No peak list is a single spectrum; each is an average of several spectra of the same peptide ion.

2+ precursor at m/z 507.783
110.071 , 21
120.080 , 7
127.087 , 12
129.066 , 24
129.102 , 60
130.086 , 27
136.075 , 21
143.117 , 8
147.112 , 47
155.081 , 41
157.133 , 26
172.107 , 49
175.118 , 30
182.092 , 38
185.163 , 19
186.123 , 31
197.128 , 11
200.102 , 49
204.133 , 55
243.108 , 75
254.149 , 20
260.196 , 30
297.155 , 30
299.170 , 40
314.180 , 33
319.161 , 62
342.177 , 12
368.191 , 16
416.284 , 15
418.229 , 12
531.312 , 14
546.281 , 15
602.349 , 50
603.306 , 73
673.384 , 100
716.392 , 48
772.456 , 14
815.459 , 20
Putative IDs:
* QAVLGGAVN(deam)GK 0.99
Mods: deamidation on N9 | Organism: Escherichia coli
Fragment matches:
  129.07 int. GA
  129.10 y1-H2O
  130.09 y1-NH3
  147.11 y1
  172.11 a2
  182.09 b2-H2O
  186.12 y2-H2O
  200.10 b2
  204.13 y2
  299.17 b3
  319.16 y3
  418.23 y4
  546.28 y6
  603.31 y7
  716.39 y8
  815.46 y9

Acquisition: Sample from Escherichia coli. Which fragmentation method? HCD.